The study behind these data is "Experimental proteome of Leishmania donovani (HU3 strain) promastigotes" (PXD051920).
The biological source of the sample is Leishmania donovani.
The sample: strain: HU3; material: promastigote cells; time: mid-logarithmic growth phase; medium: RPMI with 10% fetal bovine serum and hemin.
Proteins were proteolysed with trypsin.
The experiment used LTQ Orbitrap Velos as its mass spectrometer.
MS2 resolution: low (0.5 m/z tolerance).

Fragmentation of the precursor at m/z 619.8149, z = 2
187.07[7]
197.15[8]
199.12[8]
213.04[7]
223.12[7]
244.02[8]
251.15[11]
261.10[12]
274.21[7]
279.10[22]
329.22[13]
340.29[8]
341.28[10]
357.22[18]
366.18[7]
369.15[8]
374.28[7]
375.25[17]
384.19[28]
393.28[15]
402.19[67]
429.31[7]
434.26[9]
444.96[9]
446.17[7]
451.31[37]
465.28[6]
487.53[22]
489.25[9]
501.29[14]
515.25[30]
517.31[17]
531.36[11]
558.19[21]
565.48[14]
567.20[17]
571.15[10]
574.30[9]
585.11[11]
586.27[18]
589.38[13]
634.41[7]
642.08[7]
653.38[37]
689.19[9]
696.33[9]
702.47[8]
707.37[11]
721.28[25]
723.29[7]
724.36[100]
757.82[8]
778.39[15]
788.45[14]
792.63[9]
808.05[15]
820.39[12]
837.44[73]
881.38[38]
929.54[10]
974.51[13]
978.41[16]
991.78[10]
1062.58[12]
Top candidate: TYHIASDYLR
Certainty: 99%
Modified residues: none; Theoretical neutral mass: 1237.6091 Da; Precursor mass error: +4.9 ppm; Explained intensity: 43%; Bond coverage: 5 of 9; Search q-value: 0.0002; Stretches of unproven order: T1-Y2, S6-D7, Y8-R10
Assignments: 724.36: y6, 837.44: y7, 402.19: b3, 653.38: y5, 451.31: y3, 515.25: b4, 384.19: b3-18, 586.27: b5, 788.45: b7, 974.51: y8, 820.39: y7-17, 707.37: y6-17, 434.26: y3-17, 374.28: a3